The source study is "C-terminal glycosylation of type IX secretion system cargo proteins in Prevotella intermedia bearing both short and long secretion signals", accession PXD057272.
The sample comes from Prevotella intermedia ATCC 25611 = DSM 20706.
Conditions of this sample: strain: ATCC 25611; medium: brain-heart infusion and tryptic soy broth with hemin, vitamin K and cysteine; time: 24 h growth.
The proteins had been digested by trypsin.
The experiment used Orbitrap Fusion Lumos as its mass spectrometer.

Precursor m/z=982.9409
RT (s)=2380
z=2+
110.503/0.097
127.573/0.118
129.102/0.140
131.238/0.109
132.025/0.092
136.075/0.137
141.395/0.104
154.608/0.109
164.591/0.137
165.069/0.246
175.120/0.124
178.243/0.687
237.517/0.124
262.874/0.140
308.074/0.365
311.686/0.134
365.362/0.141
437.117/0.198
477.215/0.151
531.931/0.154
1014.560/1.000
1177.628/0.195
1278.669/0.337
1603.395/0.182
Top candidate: M[+15.9949]C[+57.0215]ESYTYPQTLALTDR [high]
PTMs: oxidation on M1 and carbamidomethylation on C2
Monoisotopic mass: 1963.8656 Da
Explained intensity: 45%
Cleavages seen: 6 of 15
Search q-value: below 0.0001
Observed mass: 1963.867 Da
Peak identities: 175.12 is y(1) +R | 1014.56 is y(9) | 1177.63 is y(10) +Y | 1278.67 is y(11) +T | 308.07 is b(2) +M[+15.9949]C[+57.0215] | 437.12 is b(3) +E | 136.08 is imm. Y